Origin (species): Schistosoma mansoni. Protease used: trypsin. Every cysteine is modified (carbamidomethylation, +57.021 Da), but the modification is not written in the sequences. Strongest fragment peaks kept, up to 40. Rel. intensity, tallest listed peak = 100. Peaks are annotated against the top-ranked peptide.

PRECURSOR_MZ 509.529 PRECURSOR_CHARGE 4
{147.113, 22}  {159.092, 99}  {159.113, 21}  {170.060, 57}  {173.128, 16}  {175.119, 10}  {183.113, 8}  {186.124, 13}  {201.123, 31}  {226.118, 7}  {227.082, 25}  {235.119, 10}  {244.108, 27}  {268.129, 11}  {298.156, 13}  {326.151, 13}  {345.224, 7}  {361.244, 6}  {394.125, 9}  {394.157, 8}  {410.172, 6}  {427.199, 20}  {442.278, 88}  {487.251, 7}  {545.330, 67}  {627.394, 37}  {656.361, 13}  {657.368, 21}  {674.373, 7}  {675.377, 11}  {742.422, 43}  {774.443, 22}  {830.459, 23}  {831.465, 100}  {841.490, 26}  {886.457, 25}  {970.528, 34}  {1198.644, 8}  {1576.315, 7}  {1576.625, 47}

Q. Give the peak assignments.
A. 175.12 (y1), 345.22 (y3), 442.28 (y4), 627.39 (y6), 742.42 (y7), 841.49 (y8), 970.53 (y9), 1198.64 (y11), 201.12 (b2), 183.11 (b2-18), 173.13 (a2), 410.17 (FFD internal)

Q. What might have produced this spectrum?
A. {"VTDKVFFDIEVDGKPLGR": 0.99}

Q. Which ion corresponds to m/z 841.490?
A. Assignment for m/z 841.490: y8, i.e. the last 8 residues (VDGKPLGR), charge 1+.

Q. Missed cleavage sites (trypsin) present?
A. The count is 1, after K4.